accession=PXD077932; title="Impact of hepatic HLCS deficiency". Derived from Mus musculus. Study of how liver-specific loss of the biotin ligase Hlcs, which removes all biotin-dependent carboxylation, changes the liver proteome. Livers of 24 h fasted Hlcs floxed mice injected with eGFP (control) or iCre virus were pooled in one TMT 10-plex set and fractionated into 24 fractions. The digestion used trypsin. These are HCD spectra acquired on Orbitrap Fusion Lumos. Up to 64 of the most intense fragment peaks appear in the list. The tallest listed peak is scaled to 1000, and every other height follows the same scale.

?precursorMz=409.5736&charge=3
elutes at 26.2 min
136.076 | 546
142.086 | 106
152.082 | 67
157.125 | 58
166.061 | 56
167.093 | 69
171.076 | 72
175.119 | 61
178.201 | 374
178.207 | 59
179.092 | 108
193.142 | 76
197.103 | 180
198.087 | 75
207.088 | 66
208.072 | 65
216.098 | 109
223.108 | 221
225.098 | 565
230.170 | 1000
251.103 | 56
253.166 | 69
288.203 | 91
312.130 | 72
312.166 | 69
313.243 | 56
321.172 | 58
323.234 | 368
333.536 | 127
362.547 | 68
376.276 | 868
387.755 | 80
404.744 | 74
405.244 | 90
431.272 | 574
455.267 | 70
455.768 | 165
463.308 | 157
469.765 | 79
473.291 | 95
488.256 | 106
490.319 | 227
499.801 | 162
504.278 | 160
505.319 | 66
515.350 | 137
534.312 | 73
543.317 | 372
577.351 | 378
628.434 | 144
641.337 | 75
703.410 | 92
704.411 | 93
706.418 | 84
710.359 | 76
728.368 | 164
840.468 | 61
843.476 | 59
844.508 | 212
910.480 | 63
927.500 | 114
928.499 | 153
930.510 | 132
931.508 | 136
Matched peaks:
376.276 y1
323.234 y3^2+
387.755 y4^2+
431.272 y5^2+
499.801 y6^2+
333.536 y6^3+
543.317 y7^2+
362.547 y7^3+
142.086 b1
515.350 y2-NH3
628.434 y3-NH3
844.508 y5-NH3
534.312 y7-H2O^2+
312.130 internal-SHS
230.170 tag ion
Matches: {"[Acetyl]-VSHSELRK[TMT6plex]": "99%"}
Mods: acetylation on the N-terminus and a TMT 6/10/11-plex tag on K8
Calculated monoisotopic mass: 1225.6982 Da
Precursor mass error: +0.6 ppm
Explained intensity: 41%
Bonds covered: 6 of 7
Protein match: Phosphoserine phosphatase (Psph, Q99LS3)
Location: 2-9
Protein's organism: Mus musculus
Neutral mass: 1225.699 Da